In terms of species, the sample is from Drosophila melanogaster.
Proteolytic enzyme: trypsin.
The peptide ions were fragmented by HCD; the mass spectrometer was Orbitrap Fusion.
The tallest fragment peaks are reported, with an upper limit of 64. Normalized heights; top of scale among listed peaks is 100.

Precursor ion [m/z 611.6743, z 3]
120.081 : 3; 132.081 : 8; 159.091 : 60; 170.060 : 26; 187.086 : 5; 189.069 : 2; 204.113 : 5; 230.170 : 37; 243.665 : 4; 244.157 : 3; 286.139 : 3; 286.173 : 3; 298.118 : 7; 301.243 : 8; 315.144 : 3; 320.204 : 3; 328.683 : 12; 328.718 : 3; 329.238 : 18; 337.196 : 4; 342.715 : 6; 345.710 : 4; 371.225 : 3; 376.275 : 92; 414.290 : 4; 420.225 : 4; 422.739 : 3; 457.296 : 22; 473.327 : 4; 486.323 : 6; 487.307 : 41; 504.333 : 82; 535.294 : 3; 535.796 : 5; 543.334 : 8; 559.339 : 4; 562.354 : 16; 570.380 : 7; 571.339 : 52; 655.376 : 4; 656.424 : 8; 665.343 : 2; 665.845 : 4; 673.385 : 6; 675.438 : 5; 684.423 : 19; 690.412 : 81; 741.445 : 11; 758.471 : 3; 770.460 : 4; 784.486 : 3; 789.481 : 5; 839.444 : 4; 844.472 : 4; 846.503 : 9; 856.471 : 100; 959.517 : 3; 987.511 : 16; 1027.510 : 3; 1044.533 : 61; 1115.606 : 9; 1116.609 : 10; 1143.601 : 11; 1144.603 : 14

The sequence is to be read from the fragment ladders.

Precursor: m/z 611.6743; charge: 3+; neutral mass: 1832.001 Da.

y ions: C-terminus first, starting mass water plus a proton (19.018):
y1 376.275: +357.257 = K(+229.16)
y2 504.333: +128.058 = Q
y3 690.412: +186.079 = W
y4 789.481: +99.069 = V
y5 846.503: +57.022 = G
Taking the last y ion from MH+ leaves 986.51 = a gap, left open

Beginning at a proton (1.007), read the b ions from the N-terminus:
b1 329.238: +328.231 = V with the terminal +229.16
b2 457.296: +128.058 = Q
b3 571.339: +114.043 = N
b4 684.423: +113.084 = L/I
b5 741.445: +57.022 = G
b6 856.471: +115.026 = D
b7 987.511: +131.040 = M
b8 1044.533: +57.022 = G
b9 1143.601: +99.068 = V
From the final b ion to the whole peptide (MH+ minus water): 671.40 = a gap, left open

Spectrum assigned to [TMT6plex]-VQNLGDMGVWQK[TMT6plex] (calc. 1832.002 Da). Note that the steps do not separate L from I.

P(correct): 99%
Peak assignments: 159.091 -> W immonium, 189.069 -> internal MG, 230.170 -> tag ion, 244.157 -> y2-NH3(2+), 286.139 -> internal LGD, 301.243 -> a1, 315.144 -> internal WQ, 329.238 -> b1, 337.196 -> y3-NH3(2+), 345.710 -> y3(2+), 376.275 -> y1, 457.296 -> b2, 486.323 -> y2-H2O, 487.307 -> y2-NH3, 504.333 -> y2, 571.339 -> b3, 656.424 -> a4, 673.385 -> y3-NH3, 684.423 -> b4, 690.412 -> y3, 741.445 -> b5, 789.481 -> y4, 839.444 -> b6-NH3, 846.503 -> y5, 856.471 -> b6, 959.517 -> a7, 987.511 -> b7, 1027.510 -> b8-NH3, 1044.533 -> b8, 1115.606 -> a9, 1116.609 -> a9 13C, 1143.601 -> b9, 1144.603 -> b9 13C